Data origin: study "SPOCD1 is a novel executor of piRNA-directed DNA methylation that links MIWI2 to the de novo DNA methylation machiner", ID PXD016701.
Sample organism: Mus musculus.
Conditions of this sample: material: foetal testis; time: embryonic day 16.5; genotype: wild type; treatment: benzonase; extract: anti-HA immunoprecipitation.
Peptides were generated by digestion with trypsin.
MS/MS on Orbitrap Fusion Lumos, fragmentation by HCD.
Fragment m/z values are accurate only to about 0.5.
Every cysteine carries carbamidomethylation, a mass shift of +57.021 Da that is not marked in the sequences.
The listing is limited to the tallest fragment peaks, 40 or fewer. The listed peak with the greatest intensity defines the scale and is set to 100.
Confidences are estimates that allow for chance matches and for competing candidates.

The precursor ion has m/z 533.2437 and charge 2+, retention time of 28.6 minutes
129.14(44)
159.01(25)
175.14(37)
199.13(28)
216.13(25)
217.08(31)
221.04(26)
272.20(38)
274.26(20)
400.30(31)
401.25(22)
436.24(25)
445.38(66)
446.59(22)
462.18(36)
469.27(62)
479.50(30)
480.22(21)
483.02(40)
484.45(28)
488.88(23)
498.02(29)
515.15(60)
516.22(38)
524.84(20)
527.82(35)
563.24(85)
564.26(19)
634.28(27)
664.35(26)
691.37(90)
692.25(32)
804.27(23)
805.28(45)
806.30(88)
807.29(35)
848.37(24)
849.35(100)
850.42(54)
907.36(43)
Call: ASTDGATATDR
Conf.: confident
Modifications: none | Chemical formula: C40H68N14O20 | Error: -0.5 ppm | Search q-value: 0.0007 | Protein: Zinc finger CCCH domain-containing protein 4 (Zc3h4, Q6ZPZ3) | Residues: 1205-1215 | Species: Mus musculus | Observed mass: 1064.473 Da
Peak assignments:
159.01: b2
175.14: y1
462.18: y4
488.88: y10-H2O++
498.02: y10++
563.24: y5
564.26: y5 isotope
634.28: y6
691.37: y7
692.25: y7 isotope
806.30: y8
807.29: y8 isotope
907.36: y9